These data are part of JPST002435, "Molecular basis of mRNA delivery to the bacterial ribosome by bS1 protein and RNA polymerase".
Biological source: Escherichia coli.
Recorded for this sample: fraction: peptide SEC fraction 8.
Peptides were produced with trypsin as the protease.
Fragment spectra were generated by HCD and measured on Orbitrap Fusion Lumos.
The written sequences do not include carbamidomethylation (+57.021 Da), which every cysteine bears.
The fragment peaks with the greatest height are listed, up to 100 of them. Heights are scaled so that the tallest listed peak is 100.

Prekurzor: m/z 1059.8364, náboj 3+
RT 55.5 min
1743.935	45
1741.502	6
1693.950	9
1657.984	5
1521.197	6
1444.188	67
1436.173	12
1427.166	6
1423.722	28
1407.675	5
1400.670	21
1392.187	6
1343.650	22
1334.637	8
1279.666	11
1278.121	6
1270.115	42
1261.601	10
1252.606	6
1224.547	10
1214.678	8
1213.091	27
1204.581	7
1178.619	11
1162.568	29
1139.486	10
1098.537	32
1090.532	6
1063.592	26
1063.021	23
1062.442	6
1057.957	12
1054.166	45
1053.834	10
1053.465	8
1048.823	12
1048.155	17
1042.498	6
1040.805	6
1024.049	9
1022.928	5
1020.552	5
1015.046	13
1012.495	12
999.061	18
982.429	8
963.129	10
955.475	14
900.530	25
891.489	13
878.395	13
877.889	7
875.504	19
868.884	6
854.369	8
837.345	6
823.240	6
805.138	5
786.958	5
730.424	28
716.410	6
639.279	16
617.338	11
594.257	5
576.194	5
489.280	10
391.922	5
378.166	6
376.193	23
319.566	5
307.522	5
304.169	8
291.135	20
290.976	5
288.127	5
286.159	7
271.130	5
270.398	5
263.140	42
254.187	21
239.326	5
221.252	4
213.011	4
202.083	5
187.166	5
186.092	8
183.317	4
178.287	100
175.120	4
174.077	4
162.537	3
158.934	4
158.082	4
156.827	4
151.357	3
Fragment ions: 175.120: y1+ +R; 376.193: y3+ +NS; 489.280: y4+ +I; 617.338: y5+ +Q; 730.424: y6+ +L; 900.530: y8+ +GI; 1063.592: y9+ +Y; 1178.619: y10+ +D; 1279.666: y11+ +T; 1423.722: y13+ +GS; 955.475: y17++; 1012.495: y18++ +N; 1063.021: y19++ +T; 1098.537: y20++ +A; 1162.568: y21++ +Q; 1213.091: y22++ +T; 1270.115: y23++ +N; 1343.650: y24++ +F; 1400.670: y25++ +N; 1444.188: y26++ +S; 963.129: y26+++; 291.135: b2+ +FE[Methyl]; 378.166: b3+ +S; 639.279: b5+ +NF; 854.369: b7+ +NT; 982.429: b8+ +Q; 1053.465: b9+ +A; 877.889: b15++; 1057.957: b19++; 1139.486: b20++ +Y; 1224.547: b22++ +GI; 1204.581: y22-NH3++; 1261.601: y23-NH3++; 1334.637: y24-H2O++; 837.345: b7-NH3+; 868.884: b15-H2O++; 263.140: a2+; 1053.834: parent-H2O+++; 1054.166: parent-NH3+++; 202.083: int(SN); 878.395: b15++ 13C
Ranked matches: {"FE[Methyl]SNFNTQATNRNTDGSTDYGILQINSR": "90%"}
Formula: C133H205N41O50 | Precursor mass error: +3.6 ppm | Share of listed intensity explained: 59% | Protein: Lysozyme C (LYZ, P00698) | Protein positions: 52-79 | Species: Gallus gallus | Residues whose order the peaks leave open: F1-E2, R12-D15, G16-S17, G21-I22, N26-S27